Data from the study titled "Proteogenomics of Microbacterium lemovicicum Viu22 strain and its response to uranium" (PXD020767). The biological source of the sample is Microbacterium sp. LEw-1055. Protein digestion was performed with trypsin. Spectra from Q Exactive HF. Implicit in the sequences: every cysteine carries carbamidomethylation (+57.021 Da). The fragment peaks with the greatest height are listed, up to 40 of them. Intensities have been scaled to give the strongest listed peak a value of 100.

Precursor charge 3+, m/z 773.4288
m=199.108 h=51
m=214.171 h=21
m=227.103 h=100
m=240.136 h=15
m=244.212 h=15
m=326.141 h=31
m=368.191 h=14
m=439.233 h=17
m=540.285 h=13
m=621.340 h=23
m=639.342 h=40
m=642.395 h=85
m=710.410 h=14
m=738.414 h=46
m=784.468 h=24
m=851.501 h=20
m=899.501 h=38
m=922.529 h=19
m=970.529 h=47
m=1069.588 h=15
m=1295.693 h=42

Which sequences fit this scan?
#1 TSHITVVLATPEVADAAPAAQKK (confidence 99%)

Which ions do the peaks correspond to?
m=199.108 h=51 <int. TP>
m=214.171 h=21 <unassigned>
m=227.103 h=100 <int. PE>
m=240.136 h=15 <int. AAP>
m=244.212 h=15 <unassigned>
m=326.141 h=31 <b3>
m=368.191 h=14 <int. PAAQ>
m=439.233 h=17 <b4>
m=540.285 h=13 <b5>
m=621.340 h=23 <b6-18>
m=639.342 h=40 <b6>
m=642.395 h=85 <y6>
m=710.410 h=14 <b14(2+)>
m=738.414 h=46 <b7>
m=784.468 h=24 <y8>
m=851.501 h=20 <b8>
m=899.501 h=38 <y9>
m=922.529 h=19 <b9>
m=970.529 h=47 <y10>
m=1069.588 h=15 <y11>
m=1295.693 h=42 <y13>

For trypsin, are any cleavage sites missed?
The number of missed sites is 1: after K22.

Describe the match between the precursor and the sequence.
The calculated m/z comes out at 773.4287, for an error of +0.2 ppm.

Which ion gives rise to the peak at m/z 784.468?
Assignment for m/z 784.468: y8, i.e. the last 8 residues (AAPAAQKK), charge 1+.

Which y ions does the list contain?
y6, y8, y9, y10, y11 and y13.